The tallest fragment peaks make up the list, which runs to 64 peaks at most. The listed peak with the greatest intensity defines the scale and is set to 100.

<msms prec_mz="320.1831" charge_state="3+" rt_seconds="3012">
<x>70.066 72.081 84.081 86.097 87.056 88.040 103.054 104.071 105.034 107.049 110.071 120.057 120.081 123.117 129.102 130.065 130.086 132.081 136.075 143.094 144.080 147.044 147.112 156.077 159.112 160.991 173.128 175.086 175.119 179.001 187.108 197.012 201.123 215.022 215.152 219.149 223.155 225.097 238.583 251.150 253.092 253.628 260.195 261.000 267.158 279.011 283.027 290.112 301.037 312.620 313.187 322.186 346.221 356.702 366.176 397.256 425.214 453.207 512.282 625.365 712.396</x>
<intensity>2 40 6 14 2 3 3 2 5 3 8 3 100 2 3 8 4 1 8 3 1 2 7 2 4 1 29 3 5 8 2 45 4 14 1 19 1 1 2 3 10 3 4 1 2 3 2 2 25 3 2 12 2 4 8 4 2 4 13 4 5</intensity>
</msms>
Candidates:
1. FVSLDHIK 0.99
Mods: none
Calculated monoisotopic mass: 957.5284 Da
Precursor error: -0.9 ppm
Bonds covered: 6 of 7
Protein: DNA excision repair protein ERCC-6-like (ERCC6L, Q2NKX8)
Protein positions: 384-391
Measured neutral mass: 957.527 Da
Peak annotations:
72.081 → imm V
84.081 → imm K-NH3
86.097 → imm L/I
88.040 → imm D
110.071 → imm H
120.081 → imm F
129.102 → y1-H2O+
130.086 → y1-NH3+
147.112 → y1+
159.112 → int. VS-CO
173.128 → int. SL-CO
187.108 → int. VS
201.123 → int. SL
219.149 → a2+
223.155 → int. HI-CO
225.097 → int. DH-CO
251.150 → int. HI
253.092 → int. DH
260.195 → y2+
313.187 → y5++
356.702 → y6++
366.176 → int. LDH
397.256 → y3+
453.207 → int. SLDH
512.282 → y4+
625.365 → y5+
712.396 → y6+

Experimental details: The sample is from Homo sapiens. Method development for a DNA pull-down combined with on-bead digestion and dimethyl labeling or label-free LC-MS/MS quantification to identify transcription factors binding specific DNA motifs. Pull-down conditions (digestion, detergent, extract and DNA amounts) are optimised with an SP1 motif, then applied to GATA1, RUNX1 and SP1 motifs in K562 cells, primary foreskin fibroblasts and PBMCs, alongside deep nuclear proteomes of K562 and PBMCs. Sample details: strain: K562; treatment: none (nuclear proteome); extract: nuclear extract, FASP digest; method: label-free, SAX fractionation; fraction: SAX pH 6. Peptides were generated by digestion with trypsin. Fragment ions were generated by HCD.